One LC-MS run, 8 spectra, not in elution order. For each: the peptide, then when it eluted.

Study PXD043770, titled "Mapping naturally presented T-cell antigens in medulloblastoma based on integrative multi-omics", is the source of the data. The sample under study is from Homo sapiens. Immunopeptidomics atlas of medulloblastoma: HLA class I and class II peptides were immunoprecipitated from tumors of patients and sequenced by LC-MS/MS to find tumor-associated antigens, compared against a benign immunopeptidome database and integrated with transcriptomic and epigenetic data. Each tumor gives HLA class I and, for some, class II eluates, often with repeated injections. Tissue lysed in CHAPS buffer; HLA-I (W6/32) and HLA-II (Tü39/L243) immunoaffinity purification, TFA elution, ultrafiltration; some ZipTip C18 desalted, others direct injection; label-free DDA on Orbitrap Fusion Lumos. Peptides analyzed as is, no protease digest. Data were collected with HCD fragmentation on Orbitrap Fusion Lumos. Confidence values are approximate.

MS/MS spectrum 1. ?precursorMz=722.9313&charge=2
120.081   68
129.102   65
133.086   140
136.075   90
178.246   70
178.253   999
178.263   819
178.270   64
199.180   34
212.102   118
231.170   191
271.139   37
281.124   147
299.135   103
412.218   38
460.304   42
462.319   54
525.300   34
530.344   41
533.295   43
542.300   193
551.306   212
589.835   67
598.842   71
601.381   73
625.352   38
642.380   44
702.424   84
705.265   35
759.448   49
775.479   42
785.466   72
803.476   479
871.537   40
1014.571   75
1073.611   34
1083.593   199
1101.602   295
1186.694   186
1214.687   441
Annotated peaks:
ion	m/z
y2	231.170
y6	642.380
b4	530.344
b5	601.381
b6	702.424
b7	803.476
b9	1014.571
b10	1101.602
b10^2	551.306
b11	1214.687
y6-17	625.352
b7-18	785.466
b10-18	1083.593
b10-18^2	542.300
b11-18^2	598.842
a7	775.479
a10	1073.611
a11	1186.694
internal-PN	212.102
internal-PNS-18	281.124
internal-PNS	299.135
internal-PNSL	412.218
internal-PNSLL	525.300
imm(F)	120.081
Top hit: LRFLATTPNSLLV (confidence 99%)
Retention time: 75.2 min

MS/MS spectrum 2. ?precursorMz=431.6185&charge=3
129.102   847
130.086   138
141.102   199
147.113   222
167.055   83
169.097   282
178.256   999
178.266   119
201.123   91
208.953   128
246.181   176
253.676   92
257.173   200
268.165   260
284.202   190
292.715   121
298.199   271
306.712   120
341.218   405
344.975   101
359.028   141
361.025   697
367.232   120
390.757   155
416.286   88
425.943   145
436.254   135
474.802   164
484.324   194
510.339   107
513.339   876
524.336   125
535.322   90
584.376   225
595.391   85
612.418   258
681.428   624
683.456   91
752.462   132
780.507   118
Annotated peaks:
ion	m/z
y1	147.113
y2	246.181
y4	416.286
y5	513.339
y5^2	257.173
y6	584.376
y7	681.428
y7^2	341.218
y8	752.462
b6	612.418
b6^2	306.712
b8	780.507
b8^2	390.757
b10^2	474.802
b11^2	524.336
y1-18	129.102
y1-17	130.086
b2-17	169.097
b6-17	595.391
b6-17^2	298.199
precursor-17^3	425.943
internal-VAP	268.165
internal-PAVV	367.232
internal-PAPAV	436.254
internal-PAPAVV	535.322
Top hit: KGKKVAPAPAVVK (confidence 99%)
Retention time: 14.8 min

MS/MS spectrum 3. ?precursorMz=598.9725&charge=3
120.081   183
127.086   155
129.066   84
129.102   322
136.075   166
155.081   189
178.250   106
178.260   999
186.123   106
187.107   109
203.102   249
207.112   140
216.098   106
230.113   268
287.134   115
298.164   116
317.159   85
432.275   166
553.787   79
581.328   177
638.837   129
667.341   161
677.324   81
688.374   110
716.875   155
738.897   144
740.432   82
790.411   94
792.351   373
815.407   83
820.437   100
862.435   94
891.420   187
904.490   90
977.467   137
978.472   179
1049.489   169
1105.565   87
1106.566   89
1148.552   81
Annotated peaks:
ion	m/z
y2	230.113
y3	287.134
y6	677.324
y7	792.351
y8	891.420
y10	1049.489
y11	1148.552
y13^2	667.341
y14^2	716.875
y15^2	790.411
y17^2	862.435
b2	129.066
b3	216.098
b10	904.490
imm(F)	120.081
Top hit: AGSFVGKVSAVDKDFGPN (confidence 99%)
Retention time: 51.7 min

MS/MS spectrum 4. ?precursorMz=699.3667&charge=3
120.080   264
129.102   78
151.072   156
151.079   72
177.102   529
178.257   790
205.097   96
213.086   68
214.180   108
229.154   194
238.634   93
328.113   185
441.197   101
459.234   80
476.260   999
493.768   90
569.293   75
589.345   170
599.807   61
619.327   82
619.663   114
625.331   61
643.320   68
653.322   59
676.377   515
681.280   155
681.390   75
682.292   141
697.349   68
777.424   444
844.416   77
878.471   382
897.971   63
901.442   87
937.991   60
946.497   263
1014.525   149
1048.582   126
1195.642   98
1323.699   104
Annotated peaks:
ion	m/z
y4	476.260
y4^2	238.634
y5	589.345
y6	676.377
y7	777.424
y8	878.471
y10	1048.582
y11	1195.642
y12	1323.699
y16^2	897.971
y17^2	946.497
b2	205.097
b8	901.442
y4-17	459.234
y17-17^2	937.991
a2	177.102
internal-PD	213.086
internal-PDD	328.113
internal-PDDL	441.197
internal-PDDLK	569.293
internal-PDDLKQ	697.349
imm(F)	120.080
Top hit: GFPDDLKQFGLTTSIPFRG (confidence 99%)
Retention time: 81.0 min

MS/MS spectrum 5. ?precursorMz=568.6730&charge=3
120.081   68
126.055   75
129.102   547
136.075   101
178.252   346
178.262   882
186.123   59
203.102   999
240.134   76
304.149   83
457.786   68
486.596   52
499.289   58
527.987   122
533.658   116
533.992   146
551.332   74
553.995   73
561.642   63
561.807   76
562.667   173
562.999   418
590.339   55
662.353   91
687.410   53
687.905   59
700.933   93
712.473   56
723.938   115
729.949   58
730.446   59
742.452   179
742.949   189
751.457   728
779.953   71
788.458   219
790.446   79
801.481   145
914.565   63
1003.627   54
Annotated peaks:
ion	m/z
y2	203.102
y3	304.149
y7	730.446
y8	801.481
y9	914.565
y9^2	457.786
y13^2	723.938
y14^2	788.458
b4	499.289
b5	662.353
b6	790.446
b12^2	700.933
b13^2	751.457
b2-18	240.134
b13-18^2	742.452
b13-17^2	742.949
precursor-18^3	562.667
precursor-17^3	562.999
internal-KG	186.123
imm(Y)	136.075
Top hit: KEQIYKLAKKGLTPS (confidence 99%)
Retention time: 32.1 min

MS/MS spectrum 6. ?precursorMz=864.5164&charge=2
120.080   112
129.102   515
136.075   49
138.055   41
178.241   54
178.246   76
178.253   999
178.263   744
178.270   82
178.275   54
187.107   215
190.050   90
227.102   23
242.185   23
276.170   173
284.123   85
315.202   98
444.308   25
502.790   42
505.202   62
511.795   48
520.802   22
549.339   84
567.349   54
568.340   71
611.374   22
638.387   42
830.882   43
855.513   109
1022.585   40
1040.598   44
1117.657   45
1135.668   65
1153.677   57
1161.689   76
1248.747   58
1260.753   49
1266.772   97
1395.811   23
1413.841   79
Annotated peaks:
ion	m/z
y2	187.107
y3	315.202
y11	1161.689
y12	1260.753
b2	227.102
b5	567.349
b6	638.387
b10	1040.598
b10^2	520.802
b11	1153.677
b12	1266.772
b13	1413.841
b5-18	549.339
b10-18	1022.585
b10-18^2	511.795
b11-18	1135.668
b11-18^2	568.340
b12-18	1248.747
b13-18	1395.811
precursor-18^2	855.513
imm(F)	120.080
Top hit: EPIKVATLSTLLFKPA (confidence 99%)
Retention time: 74.1 min

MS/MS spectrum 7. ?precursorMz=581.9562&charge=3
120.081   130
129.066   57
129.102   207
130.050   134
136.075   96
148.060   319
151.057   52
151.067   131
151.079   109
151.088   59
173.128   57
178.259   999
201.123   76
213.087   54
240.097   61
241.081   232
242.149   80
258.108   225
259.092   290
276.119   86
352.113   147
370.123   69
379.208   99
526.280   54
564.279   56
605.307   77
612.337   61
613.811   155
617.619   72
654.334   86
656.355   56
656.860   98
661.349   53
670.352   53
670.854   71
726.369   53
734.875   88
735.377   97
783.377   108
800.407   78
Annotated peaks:
ion	m/z
y1	148.060
y2	276.119
b2	242.149
b3	379.208
b4	526.280
b5	654.334
b6	783.377
b10^2	613.811
b11^2	670.352
b12^2	734.875
y1-18	130.050
y2-18	258.108
y2-17	259.092
b11-18^2	661.349
internal-SL-28	173.128
internal-SL	201.123
imm(F)	120.081
b11^2 iso1	670.854
b12^2 iso1	735.377
Top hit: IQHFQEKVESLEQE (confidence 99%)
Retention time: 42.0 min

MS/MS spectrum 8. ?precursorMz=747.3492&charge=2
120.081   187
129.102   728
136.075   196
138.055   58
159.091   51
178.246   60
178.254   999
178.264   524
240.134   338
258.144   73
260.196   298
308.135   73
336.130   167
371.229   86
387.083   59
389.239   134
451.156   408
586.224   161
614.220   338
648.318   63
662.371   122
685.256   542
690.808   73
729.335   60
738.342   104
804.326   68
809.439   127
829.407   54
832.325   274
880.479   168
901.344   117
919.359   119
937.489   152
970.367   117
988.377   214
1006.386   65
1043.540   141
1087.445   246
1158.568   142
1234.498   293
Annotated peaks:
ion	m/z
y2	260.196
y3	389.239
y6	662.371
y7	809.439
y8	880.479
y9	1043.540
y10	1158.568
y11^2	648.318
b3	336.130
b4	451.156
b5	614.220
b6	685.256
b7	832.325
b8	919.359
b9	1006.386
b11	1234.498
y3-18	371.229
b8-18	901.344
b9-18	988.377
b10-18	1087.445
a3	308.135
a5	586.224
a7	804.326
precursor-18^2	738.342
internal-EK-18	240.134
internal-EK	258.144
imm(F)	120.081
imm(Y)	136.075
Top hit: (-17.03)-QSHDYAFSSVEKL (confidence 99%)
Retention time: 57.7 min